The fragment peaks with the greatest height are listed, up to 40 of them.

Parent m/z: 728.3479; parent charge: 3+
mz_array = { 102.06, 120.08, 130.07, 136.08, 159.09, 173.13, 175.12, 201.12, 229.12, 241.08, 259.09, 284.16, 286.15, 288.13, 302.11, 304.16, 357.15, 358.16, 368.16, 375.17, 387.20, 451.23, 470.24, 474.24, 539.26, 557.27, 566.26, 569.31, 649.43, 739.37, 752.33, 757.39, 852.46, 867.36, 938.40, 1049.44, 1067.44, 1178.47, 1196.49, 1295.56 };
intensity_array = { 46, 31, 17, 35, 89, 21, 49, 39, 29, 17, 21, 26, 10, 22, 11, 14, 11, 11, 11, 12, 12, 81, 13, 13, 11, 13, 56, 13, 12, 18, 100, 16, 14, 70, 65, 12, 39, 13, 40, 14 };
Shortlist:
1) ISTWVTSIVEEADWDFER (very strong)
Modifications: none | Elemental formula: C99H143N23O33 | Theoretical neutral mass: 2182.0219 Da | Error: +0.0 ppm | Matched intensity: 89% | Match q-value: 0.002 | Protein match: Nuclear RNA export factor 2 (nxf2, Q9VV73) | Position in protein: 804-821 | Species: Drosophila melanogaster | Neutral mass: 2182.022 Da | Specificity: one end was not made by the enzyme
Marked peaks: 102.06: Imm-E | 120.08: Imm-F | 159.09: Imm-W | 173.13: a2 | 175.12: y1 | 201.12: b2 | 229.12: internal-VE | 241.08: internal-EE-H2O | 259.09: internal-EE | 284.16: b3-H2O | 286.15: y2-H2O | 288.13: internal-TW | 302.11: internal-DW | 304.16: y2 | 358.16: internal-VEE | 368.16: y5-NH3^2 | 375.17: internal-STW | 387.20: internal-TWV | 451.23: y3 | 470.24: b4-H2O | 474.24: internal-STWV | 566.26: y4 | 569.31: b5-H2O | 752.33: y5 | 757.39: b7-H2O | 867.36: y6 | 938.40: y7 | 1049.44: y8-H2O | 1067.44: y8 | 1178.47: y9-H2O | 1196.49: y9 | 1295.56: y10

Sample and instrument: The specimen is from Drosophila melanogaster. The proteins underwent trypsin digestion. Data were collected with HCD fragmentation on Q Exactive.